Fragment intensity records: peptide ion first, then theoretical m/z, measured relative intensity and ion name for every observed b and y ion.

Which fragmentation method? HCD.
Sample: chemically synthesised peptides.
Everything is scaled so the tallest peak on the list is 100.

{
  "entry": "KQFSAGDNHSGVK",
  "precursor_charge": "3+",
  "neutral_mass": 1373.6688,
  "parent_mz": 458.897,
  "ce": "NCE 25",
  "peakList": [[147.113, 35.3, "y1+"], [257.161, 11.8, "b2+"], [303.203, 11.8, "y3+"], [321.172, 58.8, "y6++"], [390.235, 29.4, "y4+"], [404.229, 5.9, "b3+"], [407.196, 23.5, "y8++"], [442.715, 23.5, "y9++"], [486.231, 35.3, "y10++"], [493.228, 5.9, "b9++"], [527.294, 11.8, "y5+"], [536.744, 11.8, "b10++"], [559.765, 70.6, "y11++"], [562.298, 5.9, "b5+"], [565.255, 29.4, "b11++"], [614.789, 100.0, "b12++"], [623.794, 64.7, "y12++"], [641.337, 11.8, "y6+"], [734.347, 35.3, "b7+"], [813.385, 17.7, "y8+"], [848.390, 5.9, "b8+"], [884.422, 11.8, "y9+"], [971.454, 11.8, "y10+"]]
}

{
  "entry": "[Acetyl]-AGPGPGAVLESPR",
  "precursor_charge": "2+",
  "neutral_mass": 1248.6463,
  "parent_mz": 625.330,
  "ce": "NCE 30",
  "peakList": [[171.076, 2.0, "b2+"], [175.119, 5.0, "y1+"], [268.129, 26.0, "b3+"], [272.172, 13.0, "y2+"], [325.151, 16.0, "b4+"], [359.204, 32.0, "y3+"], [422.203, 3.0, "b5+"], [463.259, 82.0, "y9++"], [479.225, 9.0, "b6+"], [488.246, 22.0, "y4+"], [491.769, 12.0, "y10++"], [540.296, 100.0, "y11++"], [550.262, 9.0, "b7+"], [568.807, 87.0, "y12++"], [601.330, 53.0, "y5+"], [649.330, 4.0, "b8+"], [700.399, 42.0, "y6+"], [771.436, 17.0, "y7+"], [828.457, 18.0, "y8+"], [925.510, 60.0, "y9+"], [982.532, 36.0, "y10+"], [1079.584, 4.0, "y11+"]]
}

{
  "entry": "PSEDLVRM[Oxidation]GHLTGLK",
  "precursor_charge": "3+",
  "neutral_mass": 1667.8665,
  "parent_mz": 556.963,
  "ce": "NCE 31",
  "peakList": [[147.113, 16.4, "y1+"], [185.092, 18.2, "b2+"], [260.197, 3.6, "y2+"], [314.135, 3.6, "b3+"], [317.218, 7.3, "y3+"], [399.211, 1.8, "b7++"], [418.266, 9.1, "y4+"], [429.162, 7.3, "b4+"], [514.787, 3.6, "y9++"], [531.350, 5.5, "y5+"], [564.321, 3.6, "y10++"], [569.769, 9.1, "b10++"], [620.863, 14.6, "y11++"], [626.311, 3.6, "b11++"], [678.377, 14.6, "y12++"], [705.346, 12.7, "b13++"], [725.430, 3.6, "y7+"], [742.898, 38.2, "y13++"], [761.888, 5.5, "b14++"], [786.414, 100.0, "y14++"]]
}